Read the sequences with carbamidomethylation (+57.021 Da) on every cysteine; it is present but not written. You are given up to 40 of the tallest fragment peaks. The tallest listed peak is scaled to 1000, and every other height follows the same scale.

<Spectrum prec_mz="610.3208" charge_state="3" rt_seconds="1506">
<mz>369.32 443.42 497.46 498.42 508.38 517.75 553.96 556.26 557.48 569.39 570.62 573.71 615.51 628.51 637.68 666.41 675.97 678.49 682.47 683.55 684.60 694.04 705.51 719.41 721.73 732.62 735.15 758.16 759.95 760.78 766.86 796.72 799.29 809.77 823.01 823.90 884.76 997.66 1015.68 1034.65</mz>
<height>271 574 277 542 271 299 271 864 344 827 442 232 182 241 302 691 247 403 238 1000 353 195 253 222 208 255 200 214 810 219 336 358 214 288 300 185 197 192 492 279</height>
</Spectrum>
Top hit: SQNIITDSSSLNAEAIR[Label:13C(6)15N(4)]
Estimated confidence: 90%
Mods: a heavy SILAC label on R17
Molecular formula: C68[13C]6H127N19[15N]4O30
Calculated monoisotopic mass: 1827.9202 Da
Mass error: +11.1 ppm
From protein: Spectrin beta chain, non-erythrocytic 1 (Sptbn1, Q62261)
Residues: 1548-1564
Neutral mass: 1827.941 Da
Labelled peaks: 369.32 = y3, 443.42 = b4, 498.42 = y4, 508.38 = b10-H2O^2, 556.26 = b5, 569.39 = y5, 628.51 = y12-H2O^2, 637.68 = y12^2, 666.41 = b13^2, 683.55 = y6, 684.60 = y6 isotope, 694.04 = y13^2, 766.86 = b15^2, 796.72 = y7, 823.01 = b16^2

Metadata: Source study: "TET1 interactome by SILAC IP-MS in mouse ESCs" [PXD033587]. The material is from Mus musculus. The sample: material: embryonic stem cells; silac mix: empty vector IP (light) vs Tet1 FLAG IP (heavy). Proteins were proteolysed with trypsin. MS instrument: LTQ Orbitrap Velos | fragmentation: CID. Low-resolution MS/MS; allow 0.5 m/z on fragment masses.